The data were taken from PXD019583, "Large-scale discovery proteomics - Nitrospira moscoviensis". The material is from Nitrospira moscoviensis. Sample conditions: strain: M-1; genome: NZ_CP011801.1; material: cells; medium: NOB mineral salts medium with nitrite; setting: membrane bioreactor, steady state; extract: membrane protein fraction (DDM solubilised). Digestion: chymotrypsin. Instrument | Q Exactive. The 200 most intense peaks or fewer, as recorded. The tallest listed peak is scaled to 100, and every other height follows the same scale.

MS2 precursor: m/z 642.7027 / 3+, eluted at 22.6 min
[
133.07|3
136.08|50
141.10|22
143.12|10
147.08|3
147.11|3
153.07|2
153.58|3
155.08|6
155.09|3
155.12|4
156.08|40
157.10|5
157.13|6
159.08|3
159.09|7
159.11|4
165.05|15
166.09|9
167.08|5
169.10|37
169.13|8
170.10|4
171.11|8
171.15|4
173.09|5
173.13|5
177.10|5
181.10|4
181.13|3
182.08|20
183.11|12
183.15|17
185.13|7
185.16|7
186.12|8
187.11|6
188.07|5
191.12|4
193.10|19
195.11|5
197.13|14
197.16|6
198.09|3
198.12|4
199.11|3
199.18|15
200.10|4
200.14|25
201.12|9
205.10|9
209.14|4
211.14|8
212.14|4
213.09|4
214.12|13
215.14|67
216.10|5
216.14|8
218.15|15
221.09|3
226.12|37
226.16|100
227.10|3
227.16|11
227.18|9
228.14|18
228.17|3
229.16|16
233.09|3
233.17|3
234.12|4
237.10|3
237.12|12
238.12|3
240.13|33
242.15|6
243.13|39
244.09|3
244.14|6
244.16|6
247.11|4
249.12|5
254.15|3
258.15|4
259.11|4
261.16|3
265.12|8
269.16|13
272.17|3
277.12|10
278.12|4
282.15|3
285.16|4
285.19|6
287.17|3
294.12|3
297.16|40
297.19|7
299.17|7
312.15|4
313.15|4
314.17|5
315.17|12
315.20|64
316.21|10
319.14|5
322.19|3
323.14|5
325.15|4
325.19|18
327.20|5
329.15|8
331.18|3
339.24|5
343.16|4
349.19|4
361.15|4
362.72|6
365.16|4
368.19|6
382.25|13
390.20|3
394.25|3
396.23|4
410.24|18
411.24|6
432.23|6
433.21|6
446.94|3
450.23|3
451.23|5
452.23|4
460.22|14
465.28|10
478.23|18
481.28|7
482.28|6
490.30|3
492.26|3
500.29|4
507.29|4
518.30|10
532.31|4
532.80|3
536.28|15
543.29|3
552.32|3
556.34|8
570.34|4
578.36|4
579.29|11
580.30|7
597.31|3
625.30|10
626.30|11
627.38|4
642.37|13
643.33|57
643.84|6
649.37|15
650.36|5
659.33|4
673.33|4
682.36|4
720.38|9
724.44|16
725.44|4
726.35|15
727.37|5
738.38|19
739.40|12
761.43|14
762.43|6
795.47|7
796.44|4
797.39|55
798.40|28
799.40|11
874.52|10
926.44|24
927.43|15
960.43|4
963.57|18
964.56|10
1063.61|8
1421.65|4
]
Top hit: GYKEFLPKPAAPAGAIPKA
Estimated confidence: 99%
Modifications: none; Calculated monoisotopic mass: 1925.0775 Da; Bonds covered: 12 of 18; Residues the ladder does not order: G1-Y2, P7-K8, P9-A10, G14-I16, K18-A19
Ions assigned: 136.08 imm Y; 193.10 a2; 200.14 y2-H2O; 201.12 y2-NH3; 218.15 y2; 221.09 b2; 297.19 y3-H2O; 313.15 b5++; 315.20 y3; 316.21 y3 isotope; 331.18 b3-H2O; 349.19 b3; 362.72 y8++; 450.23 a4; 460.22 b4-H2O; 478.23 b4; 556.34 y6; 625.30 b5; 627.38 y7; 650.36 b12++; 720.38 b6-H2O; 724.44 y8; 725.44 y8 isotope; 738.38 b6; 795.47 y9; 963.57 y11; 964.56 y11 isotope